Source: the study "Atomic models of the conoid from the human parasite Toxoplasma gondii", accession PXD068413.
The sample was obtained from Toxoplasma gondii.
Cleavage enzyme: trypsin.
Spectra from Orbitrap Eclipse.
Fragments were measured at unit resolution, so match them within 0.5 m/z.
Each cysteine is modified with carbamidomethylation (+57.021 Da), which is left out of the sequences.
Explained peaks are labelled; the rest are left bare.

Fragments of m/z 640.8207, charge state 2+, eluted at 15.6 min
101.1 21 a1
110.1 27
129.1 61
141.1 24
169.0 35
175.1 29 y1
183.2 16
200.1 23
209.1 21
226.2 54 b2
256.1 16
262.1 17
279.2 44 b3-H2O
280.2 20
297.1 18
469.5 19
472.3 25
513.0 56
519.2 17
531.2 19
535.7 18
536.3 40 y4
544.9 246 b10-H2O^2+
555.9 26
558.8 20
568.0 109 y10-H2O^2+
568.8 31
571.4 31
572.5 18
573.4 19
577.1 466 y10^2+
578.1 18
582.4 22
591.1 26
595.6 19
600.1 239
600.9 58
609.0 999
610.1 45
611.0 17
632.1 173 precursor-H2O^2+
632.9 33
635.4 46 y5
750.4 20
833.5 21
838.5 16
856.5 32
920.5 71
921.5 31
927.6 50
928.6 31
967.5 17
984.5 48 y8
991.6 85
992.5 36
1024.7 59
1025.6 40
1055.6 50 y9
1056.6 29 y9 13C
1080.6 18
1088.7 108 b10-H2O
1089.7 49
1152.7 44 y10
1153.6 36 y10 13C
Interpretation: KPASM[+15.9949]DVTLM[+15.9949]R
Match confidence: very high
Mods: oxidation on M5 and oxidation on M10 | Chemical formula: C52H93N15O18S2 | Monoisotopic mass: 1279.6264 Da | Intensity explained: 37% | Bonds covered: 6 of 10 | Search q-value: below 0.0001 | Order not fixed by the main ion series: S4-D6, T8-M10